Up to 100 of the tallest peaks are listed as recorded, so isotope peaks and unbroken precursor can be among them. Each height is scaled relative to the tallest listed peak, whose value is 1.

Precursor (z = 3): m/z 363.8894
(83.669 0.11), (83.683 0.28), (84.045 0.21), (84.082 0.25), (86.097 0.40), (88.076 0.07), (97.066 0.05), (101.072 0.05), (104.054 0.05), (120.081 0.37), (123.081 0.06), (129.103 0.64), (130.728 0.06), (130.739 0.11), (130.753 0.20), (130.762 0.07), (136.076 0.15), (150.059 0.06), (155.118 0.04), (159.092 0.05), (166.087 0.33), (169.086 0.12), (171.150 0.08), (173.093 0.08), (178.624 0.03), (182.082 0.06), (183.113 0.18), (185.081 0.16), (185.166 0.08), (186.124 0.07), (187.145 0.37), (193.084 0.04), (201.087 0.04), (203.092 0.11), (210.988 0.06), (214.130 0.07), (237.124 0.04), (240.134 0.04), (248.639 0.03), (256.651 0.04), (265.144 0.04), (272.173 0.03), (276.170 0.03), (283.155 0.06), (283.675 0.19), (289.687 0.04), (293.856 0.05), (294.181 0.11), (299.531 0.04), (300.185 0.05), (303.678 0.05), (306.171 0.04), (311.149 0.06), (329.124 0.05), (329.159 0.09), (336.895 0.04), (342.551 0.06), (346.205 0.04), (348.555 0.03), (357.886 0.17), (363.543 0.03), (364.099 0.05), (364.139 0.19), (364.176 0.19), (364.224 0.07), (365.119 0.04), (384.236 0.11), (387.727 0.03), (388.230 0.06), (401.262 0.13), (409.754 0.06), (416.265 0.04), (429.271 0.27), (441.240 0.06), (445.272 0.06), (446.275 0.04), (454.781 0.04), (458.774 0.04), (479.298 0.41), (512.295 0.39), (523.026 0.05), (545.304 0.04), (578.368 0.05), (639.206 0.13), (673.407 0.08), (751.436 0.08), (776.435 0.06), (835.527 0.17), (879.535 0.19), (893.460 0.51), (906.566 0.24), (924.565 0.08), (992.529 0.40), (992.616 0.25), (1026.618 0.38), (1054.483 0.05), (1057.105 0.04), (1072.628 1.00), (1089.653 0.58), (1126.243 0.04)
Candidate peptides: {"GRIGQVGKFK": "very high"}
Modified residues: none
Chemical formula: C49H84N16O12
Theoretical neutral mass: 1088.6455 Da
Precursor error: +0.8 ppm
Bond coverage: 5 of 9
Protein: 40S small subunit processome assembly factor 1 (FSAF1, Q8NDD1)
Residues: 263-272
Species: Homo sapiens
Precursor neutral mass: 1088.646 Da
Order not shown by the fragments: G1-R2, I3-G4, G7-K8, F9-K10
Identified fragments:
129.103	y1-H2O
1089.653	parent
479.298	y4
86.097	L/I immonium
512.295	b5
120.081	F immonium
84.082	K-NH3 immonium
84.045	Q-NH3 immonium
357.886	parent-H2O(3+)
384.236	b4
294.181	y2
214.130	b2
578.368	y5
101.072	Q immonium
289.687	y5(2+)
256.651	b5(2+)
276.170	y2-H2O

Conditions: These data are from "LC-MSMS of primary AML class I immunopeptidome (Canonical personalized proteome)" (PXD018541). Source species: Homo sapiens. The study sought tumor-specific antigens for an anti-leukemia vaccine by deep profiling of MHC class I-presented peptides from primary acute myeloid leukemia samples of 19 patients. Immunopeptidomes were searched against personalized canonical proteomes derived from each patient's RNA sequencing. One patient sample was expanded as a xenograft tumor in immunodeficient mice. Recorded for this sample: material: xenograft tumor from NSG mouse; clinical group: acute myeloid leukemia; extract: MHC class I peptides. No protease was added before measurement. Instrument of acquisition: Q Exactive HF.